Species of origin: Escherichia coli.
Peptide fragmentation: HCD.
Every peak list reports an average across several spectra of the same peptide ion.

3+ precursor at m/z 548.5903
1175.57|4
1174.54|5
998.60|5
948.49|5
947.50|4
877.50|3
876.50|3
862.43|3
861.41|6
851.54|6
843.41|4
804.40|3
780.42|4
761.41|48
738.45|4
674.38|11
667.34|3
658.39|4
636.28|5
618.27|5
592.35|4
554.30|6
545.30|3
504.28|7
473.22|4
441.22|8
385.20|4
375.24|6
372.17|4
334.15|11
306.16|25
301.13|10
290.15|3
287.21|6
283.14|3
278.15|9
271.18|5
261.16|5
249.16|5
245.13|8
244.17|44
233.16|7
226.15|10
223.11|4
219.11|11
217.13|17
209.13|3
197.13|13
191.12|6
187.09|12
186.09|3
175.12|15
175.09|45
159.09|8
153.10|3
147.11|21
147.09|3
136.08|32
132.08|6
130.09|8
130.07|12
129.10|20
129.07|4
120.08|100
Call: YHATYFGSYLYMK 0.99
Mods: none | Monoisotopic mass: 1642.7490 Da | Share of listed intensity explained: 37% | Backbone bonds with an ion: 10 of 12 | Species: Escherichia coli
Annotation: 147.11 (y1) | 278.15 (y2) | 441.22 (y3) | 554.30 (y4) | 804.40 (y6) | 861.41 (y7) | 301.13 (b2) | 372.17 (b3) | 473.22 (b4) | 636.28 (b5) | 129.10 (y1-H2O) | 130.09 (y1-NH3) | 843.41 (y7-H2O) | 618.27 (b5-H2O) | 120.08 (imm(F)) | 136.08 (imm(Y)) | 862.43 (y7+i)